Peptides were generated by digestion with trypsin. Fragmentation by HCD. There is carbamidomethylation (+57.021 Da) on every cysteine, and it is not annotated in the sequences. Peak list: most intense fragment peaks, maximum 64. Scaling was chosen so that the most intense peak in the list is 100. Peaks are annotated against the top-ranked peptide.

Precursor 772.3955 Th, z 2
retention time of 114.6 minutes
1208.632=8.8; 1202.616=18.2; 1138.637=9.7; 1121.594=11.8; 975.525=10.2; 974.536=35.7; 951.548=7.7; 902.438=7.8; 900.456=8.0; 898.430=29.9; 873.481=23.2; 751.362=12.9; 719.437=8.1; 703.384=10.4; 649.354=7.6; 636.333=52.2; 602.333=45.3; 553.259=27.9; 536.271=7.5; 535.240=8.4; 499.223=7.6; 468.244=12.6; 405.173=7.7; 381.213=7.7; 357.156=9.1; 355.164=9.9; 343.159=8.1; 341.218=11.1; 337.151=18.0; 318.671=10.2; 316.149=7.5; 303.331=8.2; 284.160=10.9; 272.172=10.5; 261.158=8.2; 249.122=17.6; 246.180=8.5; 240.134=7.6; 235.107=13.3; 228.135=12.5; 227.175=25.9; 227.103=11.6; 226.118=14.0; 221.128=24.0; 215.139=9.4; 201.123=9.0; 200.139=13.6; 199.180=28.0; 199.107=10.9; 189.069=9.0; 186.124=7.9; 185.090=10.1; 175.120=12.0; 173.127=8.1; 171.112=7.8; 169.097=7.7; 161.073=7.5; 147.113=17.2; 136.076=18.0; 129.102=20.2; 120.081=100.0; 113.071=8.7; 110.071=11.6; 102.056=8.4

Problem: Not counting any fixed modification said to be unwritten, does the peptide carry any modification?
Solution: No, nothing to report.

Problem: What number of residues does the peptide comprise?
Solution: 14 residues long.

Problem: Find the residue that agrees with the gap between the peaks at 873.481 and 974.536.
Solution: The distance between the peaks is 101.055, which fits the residue mass of threonine (T), 101.048.

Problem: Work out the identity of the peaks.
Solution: 147.113 is y1 | 246.180 is y2 | 602.333 is y5 | 703.384 is y6 | 873.481 is y8 | 974.536 is y9 | 1121.594 is y10 | 1208.632 is y11 | 189.069 is b2 | 129.102 is y1-H2O | 161.073 is a2 | 357.156 is internal PQM | 120.081 is imm(F)

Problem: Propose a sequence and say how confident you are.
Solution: GMFSFTGLTPQMVK
Conf.: fairly high

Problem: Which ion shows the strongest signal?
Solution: Identity of m/z 120.081: imm(F) - the immonium ion of phenylalanine.

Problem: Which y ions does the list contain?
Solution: y1, y2, y5, y6, y8, y9, y10 and y11.